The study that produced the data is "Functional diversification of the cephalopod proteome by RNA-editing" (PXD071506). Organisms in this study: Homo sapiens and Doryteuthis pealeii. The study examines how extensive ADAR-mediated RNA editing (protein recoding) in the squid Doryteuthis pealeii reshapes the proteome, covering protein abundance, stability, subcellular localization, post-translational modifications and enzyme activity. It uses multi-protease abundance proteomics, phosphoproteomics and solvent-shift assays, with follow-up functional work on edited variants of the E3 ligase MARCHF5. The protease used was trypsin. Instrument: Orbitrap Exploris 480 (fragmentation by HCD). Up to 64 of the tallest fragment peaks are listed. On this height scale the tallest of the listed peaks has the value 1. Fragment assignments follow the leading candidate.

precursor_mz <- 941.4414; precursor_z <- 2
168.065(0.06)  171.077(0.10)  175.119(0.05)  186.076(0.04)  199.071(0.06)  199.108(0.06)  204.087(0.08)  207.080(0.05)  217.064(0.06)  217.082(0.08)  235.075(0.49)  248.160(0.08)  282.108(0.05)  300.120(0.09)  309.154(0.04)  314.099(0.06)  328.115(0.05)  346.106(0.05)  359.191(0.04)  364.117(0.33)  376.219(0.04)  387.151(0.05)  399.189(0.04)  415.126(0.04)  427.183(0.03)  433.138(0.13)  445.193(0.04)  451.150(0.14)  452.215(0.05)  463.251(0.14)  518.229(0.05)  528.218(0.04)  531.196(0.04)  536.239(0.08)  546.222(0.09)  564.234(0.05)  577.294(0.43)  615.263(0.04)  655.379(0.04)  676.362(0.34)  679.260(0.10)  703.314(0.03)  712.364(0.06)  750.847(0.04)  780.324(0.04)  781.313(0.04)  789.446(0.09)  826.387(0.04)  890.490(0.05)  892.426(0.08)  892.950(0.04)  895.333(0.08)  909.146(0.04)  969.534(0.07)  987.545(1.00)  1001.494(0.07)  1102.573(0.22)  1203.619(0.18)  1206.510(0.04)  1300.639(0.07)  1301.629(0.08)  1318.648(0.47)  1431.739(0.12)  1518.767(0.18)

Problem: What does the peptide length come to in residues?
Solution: 17 amino acid residues.

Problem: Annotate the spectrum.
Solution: 171.077: b2-CH4SO+, 199.071: internal SE-H2O, 199.108: internal PT, 207.080: a2+, 217.064: b2-H2O+, 217.082: internal SE, 235.075: b2+, 248.160: y2+, 300.120: b3-CH4SO+, 346.106: b3-H2O+, 359.191: y3-NH3+, 364.117: b3+, 376.219: y3+, 387.151: b4-CH4SO+, 433.138: b4-H2O+, 445.193: internal ESLD, 451.150: b4+, 463.251: y4+, 536.239: a5+, 546.222: b5-H2O+, 564.234: b5+, 577.294: y5+, 615.263: b6-CH4SO+, 676.362: y6+, 679.260: b6+, 789.446: y7+, 890.490: y8+, 895.333: b8+, 969.534: y9-H2O+, 987.545: y9+, 1102.573: y10+, 1203.619: y11+, 1206.510: b11+, 1300.639: y12-H2O+, 1301.629: y12-NH3+, 1318.648: y12+, 1431.739: y13+, 1518.767: y14+

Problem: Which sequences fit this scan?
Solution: M[+15.9949]SESLDTDPTLVNSQTK, confident

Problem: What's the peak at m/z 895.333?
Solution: m/z 895.333 is identified as b8+, representing the first 8 residues (MSESLDTD), charge 1+.

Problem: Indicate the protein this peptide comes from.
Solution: Rab3 (Q25389, Doryteuthis pealeii), residues 186 to 202; it is shared, with other genes numbering 1.

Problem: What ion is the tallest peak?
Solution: The identity of the m/z 987.545 peak is y9+: the last 9 residues (PTLVNSQTK), charge 1+.

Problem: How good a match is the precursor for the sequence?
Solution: Expected m/z 941.4409; deviation +0.5 ppm.